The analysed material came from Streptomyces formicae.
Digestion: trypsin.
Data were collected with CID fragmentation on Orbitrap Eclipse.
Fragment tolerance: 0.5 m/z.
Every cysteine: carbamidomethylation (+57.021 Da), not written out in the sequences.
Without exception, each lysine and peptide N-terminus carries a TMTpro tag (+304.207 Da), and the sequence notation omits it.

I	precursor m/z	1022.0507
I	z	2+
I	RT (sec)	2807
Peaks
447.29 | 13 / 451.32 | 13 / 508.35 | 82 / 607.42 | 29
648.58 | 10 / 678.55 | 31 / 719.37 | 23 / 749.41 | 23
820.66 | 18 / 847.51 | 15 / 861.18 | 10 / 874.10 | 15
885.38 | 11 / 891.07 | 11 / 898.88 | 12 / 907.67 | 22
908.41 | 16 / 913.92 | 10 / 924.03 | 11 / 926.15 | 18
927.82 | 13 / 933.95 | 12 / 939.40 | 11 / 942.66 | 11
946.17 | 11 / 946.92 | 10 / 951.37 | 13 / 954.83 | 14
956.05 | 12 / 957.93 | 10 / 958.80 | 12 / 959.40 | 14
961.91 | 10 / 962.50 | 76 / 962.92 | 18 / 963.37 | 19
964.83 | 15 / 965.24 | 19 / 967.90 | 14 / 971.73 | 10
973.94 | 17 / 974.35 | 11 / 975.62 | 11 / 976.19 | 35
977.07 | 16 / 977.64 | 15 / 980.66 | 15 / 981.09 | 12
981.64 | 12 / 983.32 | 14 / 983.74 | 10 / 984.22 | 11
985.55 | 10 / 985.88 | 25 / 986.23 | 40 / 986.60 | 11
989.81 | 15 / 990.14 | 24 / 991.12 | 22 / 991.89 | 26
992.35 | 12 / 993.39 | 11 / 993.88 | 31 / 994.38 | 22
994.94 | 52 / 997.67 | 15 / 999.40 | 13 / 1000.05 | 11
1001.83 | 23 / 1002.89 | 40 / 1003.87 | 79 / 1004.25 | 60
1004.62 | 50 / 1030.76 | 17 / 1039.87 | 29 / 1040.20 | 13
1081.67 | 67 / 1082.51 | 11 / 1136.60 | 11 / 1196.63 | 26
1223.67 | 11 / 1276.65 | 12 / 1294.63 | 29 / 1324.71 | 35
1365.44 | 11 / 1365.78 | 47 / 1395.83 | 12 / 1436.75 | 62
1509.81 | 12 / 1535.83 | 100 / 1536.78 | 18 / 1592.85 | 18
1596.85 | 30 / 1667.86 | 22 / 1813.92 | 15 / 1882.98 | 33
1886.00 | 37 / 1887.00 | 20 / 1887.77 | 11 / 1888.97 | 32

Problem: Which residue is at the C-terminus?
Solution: Lysine, symbol K.

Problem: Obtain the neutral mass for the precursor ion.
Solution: Neutral mass = 2 × (m/z − 1.00728) = 2042.087 Da.

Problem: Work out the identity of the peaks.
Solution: 447.29 is b2 | 451.32 is y1 | 508.35 is y2 | 607.42 is y3 | 678.55 is y4 | 719.37 is b5 | 749.41 is y5 | 820.66 is y6 | 847.51 is b7 | 907.67 is y7 | 962.50 is b8 | 977.64 is y8-NH3 | 1081.67 is y9 | 1082.51 is y9 isotope | 1136.60 is b10 | 1196.63 is y10 | 1223.67 is b11 | 1276.65 is b12-H2O | 1294.63 is b12 | 1324.71 is y12 | 1365.78 is b13 | 1395.83 is y13 | 1436.75 is b14 | 1509.81 is y14 | 1535.83 is b15 | 1536.78 is b15 isotope | 1592.85 is b16 | 1596.85 is y15 | 1667.86 is y16

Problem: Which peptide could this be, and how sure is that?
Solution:
1. AASNAGADSSSAAAVGK [99%]

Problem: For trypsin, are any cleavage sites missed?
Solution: There are none.

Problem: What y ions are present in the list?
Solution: y1, y2, y3, y4, y5, y6, y7, y9, y10, y12, y13, y14, y15 and y16.